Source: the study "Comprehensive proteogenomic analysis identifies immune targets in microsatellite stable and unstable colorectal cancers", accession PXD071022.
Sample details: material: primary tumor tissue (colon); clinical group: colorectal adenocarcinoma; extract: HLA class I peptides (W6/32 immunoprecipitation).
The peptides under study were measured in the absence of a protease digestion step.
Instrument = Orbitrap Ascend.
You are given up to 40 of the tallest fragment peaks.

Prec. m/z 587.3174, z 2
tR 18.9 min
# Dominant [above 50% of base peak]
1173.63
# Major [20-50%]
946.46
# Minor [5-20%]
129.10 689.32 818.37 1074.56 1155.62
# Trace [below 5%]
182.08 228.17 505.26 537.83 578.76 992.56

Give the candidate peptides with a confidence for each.
* VKKETRYSY | 0.99

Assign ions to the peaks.
parent = 1173.63 | y7 = 946.46 | y8 = 1074.56 | y6 = 818.37 | y5 = 689.32 | b8 = 992.56 | b2 = 228.17 | y1 = 182.08

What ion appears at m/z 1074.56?
m/z 1074.56 = y8; the last 8 residues (KKETRYSY), charge 1+.

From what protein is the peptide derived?
Transmembrane protein 43 (TMEM43, Q9BTV4), residues 139 to 147.

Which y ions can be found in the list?
y1, y5, y6, y7 and y8.